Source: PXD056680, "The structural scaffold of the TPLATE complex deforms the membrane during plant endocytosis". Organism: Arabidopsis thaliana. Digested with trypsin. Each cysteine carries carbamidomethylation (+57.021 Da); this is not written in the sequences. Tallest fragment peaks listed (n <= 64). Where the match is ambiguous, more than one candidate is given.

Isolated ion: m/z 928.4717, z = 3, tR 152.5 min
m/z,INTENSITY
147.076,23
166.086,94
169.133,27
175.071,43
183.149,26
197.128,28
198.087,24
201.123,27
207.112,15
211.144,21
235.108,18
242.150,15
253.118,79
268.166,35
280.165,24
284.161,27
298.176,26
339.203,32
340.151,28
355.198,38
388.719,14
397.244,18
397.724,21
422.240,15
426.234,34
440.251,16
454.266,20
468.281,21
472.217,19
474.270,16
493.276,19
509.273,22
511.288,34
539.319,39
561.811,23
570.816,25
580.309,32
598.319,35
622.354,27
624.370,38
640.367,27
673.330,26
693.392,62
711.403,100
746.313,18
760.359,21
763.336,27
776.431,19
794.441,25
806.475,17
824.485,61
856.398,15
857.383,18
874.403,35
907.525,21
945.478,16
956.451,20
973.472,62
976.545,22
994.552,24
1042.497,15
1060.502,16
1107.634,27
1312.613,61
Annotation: y1 (166.086), y2 (253.118), y3 (340.151), y13 (1312.613), b2 (201.123), b3 (298.176), b4 (397.244), b5 (468.281), b6 (539.319), b7 (640.367), b8 (711.403), b9 (824.485), y2-H2O (235.108), b3-H2O (280.165), b7-H2O (622.354), b8-H2O (693.392), b9-H2O (806.475), b11-H2O (994.552), b12-H2O (1107.634), SS-CO internal (147.076), PV-CO internal (169.133), SS internal (175.071), PL-CO internal (183.149), PV internal (197.128), PL internal (211.144), IQ internal (242.150), PVA internal (268.166), SPV internal (284.161), PVAA internal (339.203), SPVA internal (355.198), PVAAT internal (440.251), PVAATA internal (511.288)
Best match: ISPVAATAISTIQSMPLSGFGNSNVSSF [0.90]
Modified residues: none | Chemical formula: C122H195N31O41S | Monoisotopic mass: 2782.3847 Da | Mass error: +3.1 ppm | Matched intensity: 61% | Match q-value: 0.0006 | Neutral mass: 2782.393 Da | Peptide ends: one end was not made by the enzyme